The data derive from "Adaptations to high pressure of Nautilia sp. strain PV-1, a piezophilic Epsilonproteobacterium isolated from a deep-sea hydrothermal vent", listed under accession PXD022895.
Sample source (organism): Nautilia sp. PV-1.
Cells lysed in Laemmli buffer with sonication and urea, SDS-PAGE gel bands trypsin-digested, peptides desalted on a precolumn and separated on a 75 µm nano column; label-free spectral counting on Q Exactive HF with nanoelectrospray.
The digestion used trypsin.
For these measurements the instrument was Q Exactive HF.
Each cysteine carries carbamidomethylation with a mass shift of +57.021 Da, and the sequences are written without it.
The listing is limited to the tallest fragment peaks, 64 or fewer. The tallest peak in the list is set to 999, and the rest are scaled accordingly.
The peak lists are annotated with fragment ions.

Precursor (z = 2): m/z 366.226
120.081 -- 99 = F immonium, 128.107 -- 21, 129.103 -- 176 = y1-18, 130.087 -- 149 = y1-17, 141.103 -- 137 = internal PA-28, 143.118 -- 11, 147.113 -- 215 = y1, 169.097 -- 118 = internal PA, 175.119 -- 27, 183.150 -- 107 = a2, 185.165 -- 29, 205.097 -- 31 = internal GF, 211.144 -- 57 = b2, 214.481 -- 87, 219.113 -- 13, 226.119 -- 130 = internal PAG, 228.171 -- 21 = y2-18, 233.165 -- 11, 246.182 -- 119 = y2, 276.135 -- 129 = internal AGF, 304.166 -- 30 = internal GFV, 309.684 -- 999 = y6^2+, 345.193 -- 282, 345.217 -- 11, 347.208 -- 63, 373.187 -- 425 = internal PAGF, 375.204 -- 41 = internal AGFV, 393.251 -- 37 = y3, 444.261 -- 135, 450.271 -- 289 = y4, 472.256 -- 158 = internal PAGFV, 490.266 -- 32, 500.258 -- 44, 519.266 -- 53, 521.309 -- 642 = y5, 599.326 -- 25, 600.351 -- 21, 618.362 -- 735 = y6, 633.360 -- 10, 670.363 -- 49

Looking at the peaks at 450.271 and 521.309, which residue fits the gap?
Difference 71.038, in line with alanine (A) (residue mass 71.037).

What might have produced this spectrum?
IPAGFVK [near certain]

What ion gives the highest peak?
m/z 309.684 is identified as y6^2+, representing the last 6 residues (PAGFVK), charge 2+.

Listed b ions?
b2.

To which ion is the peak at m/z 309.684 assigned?
The peak at m/z 309.684 belongs to y6^2+, i.e. the last 6 residues (PAGFVK), charge 2+.

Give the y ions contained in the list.
y1, y2, y3, y4, y5 and y6.